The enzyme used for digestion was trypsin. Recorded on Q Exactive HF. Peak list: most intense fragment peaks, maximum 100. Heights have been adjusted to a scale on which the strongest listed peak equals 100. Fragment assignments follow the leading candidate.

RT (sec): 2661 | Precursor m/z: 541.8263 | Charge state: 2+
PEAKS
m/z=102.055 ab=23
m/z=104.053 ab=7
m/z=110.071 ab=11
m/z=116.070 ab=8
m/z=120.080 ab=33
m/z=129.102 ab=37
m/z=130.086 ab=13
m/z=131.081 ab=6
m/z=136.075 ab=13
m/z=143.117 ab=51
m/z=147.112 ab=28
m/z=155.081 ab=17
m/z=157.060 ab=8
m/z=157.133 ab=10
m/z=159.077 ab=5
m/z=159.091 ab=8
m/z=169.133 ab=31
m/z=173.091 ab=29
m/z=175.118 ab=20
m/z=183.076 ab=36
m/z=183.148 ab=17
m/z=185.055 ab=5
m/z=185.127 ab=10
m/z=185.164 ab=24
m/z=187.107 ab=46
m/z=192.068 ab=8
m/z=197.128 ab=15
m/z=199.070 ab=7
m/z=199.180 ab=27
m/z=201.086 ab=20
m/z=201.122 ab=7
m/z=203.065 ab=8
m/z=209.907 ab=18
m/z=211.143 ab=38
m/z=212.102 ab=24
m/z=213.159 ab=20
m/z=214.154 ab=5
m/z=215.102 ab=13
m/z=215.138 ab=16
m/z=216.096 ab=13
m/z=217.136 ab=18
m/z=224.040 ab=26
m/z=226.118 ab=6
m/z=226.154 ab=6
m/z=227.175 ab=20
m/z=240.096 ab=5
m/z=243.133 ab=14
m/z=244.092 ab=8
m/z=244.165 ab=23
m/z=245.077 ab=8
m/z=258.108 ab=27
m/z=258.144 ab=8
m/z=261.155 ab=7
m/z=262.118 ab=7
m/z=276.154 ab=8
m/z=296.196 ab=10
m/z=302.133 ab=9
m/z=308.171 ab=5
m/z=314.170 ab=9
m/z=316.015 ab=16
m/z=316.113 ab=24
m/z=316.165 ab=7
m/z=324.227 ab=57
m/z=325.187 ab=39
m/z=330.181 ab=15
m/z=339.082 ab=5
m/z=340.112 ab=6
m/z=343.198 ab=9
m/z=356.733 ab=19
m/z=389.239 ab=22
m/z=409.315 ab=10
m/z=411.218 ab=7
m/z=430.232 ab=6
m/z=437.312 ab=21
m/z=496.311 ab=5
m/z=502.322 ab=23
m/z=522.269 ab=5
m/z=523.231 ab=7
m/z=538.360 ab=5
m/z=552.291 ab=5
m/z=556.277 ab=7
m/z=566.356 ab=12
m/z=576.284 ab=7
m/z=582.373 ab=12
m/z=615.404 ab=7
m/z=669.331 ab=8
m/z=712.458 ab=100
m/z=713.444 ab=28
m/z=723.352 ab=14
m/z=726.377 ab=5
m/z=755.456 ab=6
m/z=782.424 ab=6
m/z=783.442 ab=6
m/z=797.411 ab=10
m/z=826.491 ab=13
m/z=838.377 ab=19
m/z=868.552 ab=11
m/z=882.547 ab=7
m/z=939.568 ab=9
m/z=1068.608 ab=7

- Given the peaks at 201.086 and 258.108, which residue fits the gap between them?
  The gap equals 57.022 and corresponds to glycine (G), which has a residue mass of 57.021.

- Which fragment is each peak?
  147.11 [y1+ +K], 276.15 [y2+ +E], 389.24 [y3+ +I], 502.32 [y4+ +L], 615.40 [y5+ +L], 712.46 [y6+ +P], 356.73 [y6++], 201.09 [b2+ +EA], 258.11 [b3+ +G], 129.10 [y1-H2O+], 130.09 [y1-NH3+], 258.14 [y2-H2O+], 183.08 [b2-H2O+], 240.10 [b3-H2O+], 102.06 [a1+], 173.09 [a2+], 324.23 [internal IPL], 437.31 [internal IPLL], 566.36 [internal PLLIE]

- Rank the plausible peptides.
  EAGIPLLIEK 0.99

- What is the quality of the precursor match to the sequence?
  Expected m/z 541.8264; deviation -0.2 ppm.

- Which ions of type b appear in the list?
  b2 and b3.